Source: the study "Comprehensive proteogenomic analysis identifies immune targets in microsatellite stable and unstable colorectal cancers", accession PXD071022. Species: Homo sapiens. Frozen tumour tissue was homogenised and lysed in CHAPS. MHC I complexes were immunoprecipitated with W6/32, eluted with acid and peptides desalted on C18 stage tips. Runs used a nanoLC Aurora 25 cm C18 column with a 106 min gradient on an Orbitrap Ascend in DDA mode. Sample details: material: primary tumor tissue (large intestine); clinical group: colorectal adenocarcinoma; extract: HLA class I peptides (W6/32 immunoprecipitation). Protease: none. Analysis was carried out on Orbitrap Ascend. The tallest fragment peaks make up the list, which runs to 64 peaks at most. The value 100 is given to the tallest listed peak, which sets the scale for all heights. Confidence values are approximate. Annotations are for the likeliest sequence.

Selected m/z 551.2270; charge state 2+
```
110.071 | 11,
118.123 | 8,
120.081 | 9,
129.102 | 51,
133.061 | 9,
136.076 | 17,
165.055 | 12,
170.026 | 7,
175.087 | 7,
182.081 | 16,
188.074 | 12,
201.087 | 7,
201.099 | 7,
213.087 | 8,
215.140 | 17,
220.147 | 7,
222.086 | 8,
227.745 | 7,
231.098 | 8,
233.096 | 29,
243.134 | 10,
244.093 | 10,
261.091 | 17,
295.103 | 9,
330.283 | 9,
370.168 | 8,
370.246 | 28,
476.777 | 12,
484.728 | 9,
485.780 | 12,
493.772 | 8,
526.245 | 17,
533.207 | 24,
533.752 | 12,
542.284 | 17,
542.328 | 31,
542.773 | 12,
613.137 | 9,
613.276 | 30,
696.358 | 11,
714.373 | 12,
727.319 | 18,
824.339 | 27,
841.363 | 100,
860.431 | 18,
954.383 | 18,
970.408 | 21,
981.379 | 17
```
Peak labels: 182.081 [y1]; 526.245 [y4]; 613.276 [y5]; 727.319 [y6]; 841.363 [y7]; 970.408 [y8]; 261.091 [b2]; 824.339 [y7-NH3]; 233.096 [a2]; 136.076 [imm Y]
Potential peptides:
* MENNSGRMY - 0.99
Chemical formula: C43H68N14O16S2
Calculated monoisotopic mass: 1100.4379 Da
Error: +1.4 ppm
Cleavages seen: 6 of 8
Taxon: Homo sapiens
Observed mass: 1100.439 Da